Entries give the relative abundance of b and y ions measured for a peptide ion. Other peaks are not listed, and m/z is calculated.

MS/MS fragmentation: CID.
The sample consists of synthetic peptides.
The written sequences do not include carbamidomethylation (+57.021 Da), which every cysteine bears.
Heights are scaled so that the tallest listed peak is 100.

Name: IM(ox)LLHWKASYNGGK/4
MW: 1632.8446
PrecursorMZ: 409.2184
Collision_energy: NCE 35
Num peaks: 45
131.081 1 y3++
147.113 3 y1
188.103 2 y4++
204.134 2 y2
261.127 33 b2
261.156 33 y3
269.635 2 y5++
275.480 1 y8+++
312.681 17 b5++
313.151 17 y6++
313.514 2 b7+++
337.507 4 y9+++
348.669 2 y7++
366.204 4 b9+++
374.211 10 b3
375.199 19 y4
383.193 11 y10+++
405.720 1 b6++
412.717 1 y8++
420.558 8 b10+++
420.888 8 y11+++
458.573 63 b11+++
458.582 63 y12+++
469.768 3 b7++
477.580 4 b12+++
487.295 8 b4
496.587 18 b13+++
505.756 31 y9++
507.594 100 y13+++
538.262 4 y5
548.802 5 b9++
574.286 14 y10++
624.354 2 b5
625.294 5 y6
630.334 11 b10++
630.828 11 y11++
687.355 3 b11++
687.370 3 y12++
696.331 8 y7
715.866 1 b12++
744.377 1 b13++
810.433 1 b6
824.426 1 y8
1010.505 1 y9
1096.597 1 b9

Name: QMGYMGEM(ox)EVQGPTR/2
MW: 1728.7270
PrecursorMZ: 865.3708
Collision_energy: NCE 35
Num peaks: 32
260.106 6 b2
276.167 2 y2
317.128 3 b3
373.219 13 y3
430.241 80 y4
467.227 7 y8++
480.191 1 b4
531.748 1 y9++
558.299 63 y5
560.259 6 y10++
611.232 14 b5
625.779 9 y11++
657.368 52 y6
668.253 6 b6
707.310 4 y12++
735.821 19 y13++
786.410 44 y7
797.296 13 b7
801.341 100 y14++
933.446 10 y8
944.331 3 b8
1073.374 11 b9
1119.510 9 y10
1172.442 10 b10
1250.550 16 y11
1300.501 17 b11
1357.522 3 b12
1413.614 7 y12
1454.575 2 b13
1470.635 12 y13
1555.623 2 b14
1601.676 2 y14

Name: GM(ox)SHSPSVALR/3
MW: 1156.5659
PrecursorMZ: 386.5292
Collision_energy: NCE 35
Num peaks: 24
144.605 1 y2++
175.119 2 y1
205.064 5 b2
229.658 5 y4++
273.174 1 y5++
288.203 16 y2
292.096 1 b3
359.240 100 y3
400.174 16 b8++
429.155 2 b4
433.746 2 y8++
435.692 6 b9++
458.309 19 y4
477.262 26 y9++
492.234 1 b10++
516.187 4 b5
545.341 5 y5
550.779 1 y10++
613.240 1 b6
642.393 2 y6
700.272 6 b7
729.425 1 y7
799.340 2 b8
870.377 1 b9

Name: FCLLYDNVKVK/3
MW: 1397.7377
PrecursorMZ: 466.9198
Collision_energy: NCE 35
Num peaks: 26
147.113 2 y1
237.176 1 y4++
246.181 3 y2
294.197 5 y5++
308.106 27 b2
351.711 3 y6++
374.276 15 y3
421.190 10 b3
433.243 19 y7++
473.345 2 y4
489.785 27 y8++
534.274 6 b4
546.327 100 y9++
577.289 1 b9++
587.388 4 y5
626.342 18 y10++
626.823 17 b10++
697.338 2 b5
702.414 6 y6
812.365 1 b6
865.478 10 y7
926.408 1 b7
978.562 1 y8
1025.476 1 b8
1091.646 1 y9
1153.571 1 b9

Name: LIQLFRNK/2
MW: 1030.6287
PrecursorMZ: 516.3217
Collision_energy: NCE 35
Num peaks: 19
147.113 1 y1
227.175 21 b2
261.156 5 y2
282.666 1 y4++
339.208 1 y5++
355.234 36 b3
386.247 5 b6++
403.238 81 y6++
417.257 15 y3
443.269 1 b7++
459.780 39 y7++
468.318 7 b4
564.325 54 y4
615.386 2 b5
677.409 73 y5
771.488 14 b6
805.468 100 y6
885.531 10 b7
918.552 2 y7

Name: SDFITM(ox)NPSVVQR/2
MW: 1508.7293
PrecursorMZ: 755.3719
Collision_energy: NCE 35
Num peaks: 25
303.178 25 y2
350.135 22 b3
400.225 1 y7++
402.246 89 y3
463.219 14 b4
473.742 1 y8++
501.314 18 y4
524.266 7 y9++
564.266 10 b5
580.808 8 y10++
588.346 10 y5
654.342 30 y11++
685.399 100 y6
711.302 25 b6
799.442 58 y7
825.345 40 b7
922.398 5 b8
946.477 34 y8
1009.430 7 b9
1047.525 72 y9
1108.498 40 b10
1160.609 5 y10
1207.566 22 b11
1307.678 1 y11
1335.625 15 b12